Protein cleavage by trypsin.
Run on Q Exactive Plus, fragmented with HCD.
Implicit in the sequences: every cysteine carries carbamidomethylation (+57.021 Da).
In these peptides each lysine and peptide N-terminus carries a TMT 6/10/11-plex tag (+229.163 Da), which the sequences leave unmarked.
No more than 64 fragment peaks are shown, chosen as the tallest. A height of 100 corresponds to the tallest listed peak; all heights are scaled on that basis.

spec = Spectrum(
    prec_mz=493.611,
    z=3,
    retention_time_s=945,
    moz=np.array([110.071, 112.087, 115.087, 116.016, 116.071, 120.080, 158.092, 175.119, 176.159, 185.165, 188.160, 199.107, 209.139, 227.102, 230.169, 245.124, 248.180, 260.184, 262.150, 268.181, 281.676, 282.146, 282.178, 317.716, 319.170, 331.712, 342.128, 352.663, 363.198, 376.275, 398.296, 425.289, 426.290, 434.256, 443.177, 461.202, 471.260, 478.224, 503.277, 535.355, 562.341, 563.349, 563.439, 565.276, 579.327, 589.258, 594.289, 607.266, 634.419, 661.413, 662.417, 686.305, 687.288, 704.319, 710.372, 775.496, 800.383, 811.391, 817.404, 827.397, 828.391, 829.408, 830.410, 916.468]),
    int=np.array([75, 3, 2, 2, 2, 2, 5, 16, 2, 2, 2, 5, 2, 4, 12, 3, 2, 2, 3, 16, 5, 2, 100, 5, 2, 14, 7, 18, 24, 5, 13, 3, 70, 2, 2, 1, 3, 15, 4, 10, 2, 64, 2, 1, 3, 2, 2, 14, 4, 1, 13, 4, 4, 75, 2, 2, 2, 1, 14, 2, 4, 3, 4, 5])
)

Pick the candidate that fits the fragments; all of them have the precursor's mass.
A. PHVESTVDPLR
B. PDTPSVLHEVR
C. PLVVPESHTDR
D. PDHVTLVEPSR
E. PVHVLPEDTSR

Answer E: PVHVLPEDTSR.

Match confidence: secure
Interpreted peaks: 282.18 [b3++], 704.32 [y6], 110.07 [imm H], 426.29 [b2], 563.35 [b3], 363.20 [y3], 352.66 [y6++], 175.12 [y1], 478.22 [y4], 817.40 [y7], 331.71 [b4++], 607.27 [y5], 398.30 [a2], 662.42 [b4], 230.17 [cleaved tag], 535.36 [a3], 342.13 [internal-PED], 916.47 [y8], 158.09 [y1-NH3], 199.11 [internal-PE-CO], 227.10 [internal-PE], 687.29 [y6-NH3], 686.31 [y6-H2O], 634.42 [a4], 245.12 [y2-NH3], 112.09 [imm R-NH3], 262.15 [y2], 443.18 [internal-PEDT], 775.50 [b5], 589.26 [y5-H2O], 800.38 [y7-NH3], 461.20 [y4-NH3]